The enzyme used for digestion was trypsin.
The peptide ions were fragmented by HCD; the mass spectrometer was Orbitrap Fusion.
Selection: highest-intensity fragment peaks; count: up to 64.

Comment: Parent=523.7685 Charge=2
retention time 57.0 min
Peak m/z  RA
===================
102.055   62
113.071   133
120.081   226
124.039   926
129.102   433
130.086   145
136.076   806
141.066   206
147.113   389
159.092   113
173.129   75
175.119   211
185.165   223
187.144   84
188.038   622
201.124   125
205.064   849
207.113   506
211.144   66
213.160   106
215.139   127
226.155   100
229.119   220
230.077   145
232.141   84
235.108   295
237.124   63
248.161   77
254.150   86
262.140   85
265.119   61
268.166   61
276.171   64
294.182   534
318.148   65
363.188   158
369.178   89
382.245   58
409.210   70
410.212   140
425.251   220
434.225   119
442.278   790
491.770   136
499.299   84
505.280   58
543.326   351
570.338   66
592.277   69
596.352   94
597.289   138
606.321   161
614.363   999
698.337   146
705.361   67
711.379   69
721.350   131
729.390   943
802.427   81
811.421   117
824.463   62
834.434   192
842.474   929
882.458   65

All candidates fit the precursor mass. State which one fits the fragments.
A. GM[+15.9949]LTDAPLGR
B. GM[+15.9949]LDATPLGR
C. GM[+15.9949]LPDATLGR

Choose B, GM[+15.9949]LDATPLGR.

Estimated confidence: confident
Identified fragments: 141.066 is b2-CH4SO+, 175.119 is y1+, 205.064 is b2+, 232.141 is y2+, 254.150 is b3-CH4SO+, 268.166 is int. PLG, 318.148 is b3+, 369.178 is b4-CH4SO+, 425.251 is y4-NH3+, 442.278 is y4+, 491.770 is precursor-CH4SO++, 543.326 is y5+, 596.352 is y6-H2O+, 614.363 is y6+, 711.379 is y7-H2O+, 729.390 is y7+, 824.463 is y8-H2O+, 842.474 is y8+
Likely interfering peptide: YALTYATDK (2+), giving 147.113 is y1+, 235.108 is b2+, 262.140 is y2+, 363.188 is y3+, 434.225 is y4+, 597.289 is y5+, 698.337 is y6+, 811.421 is y7+, 882.458 is y8+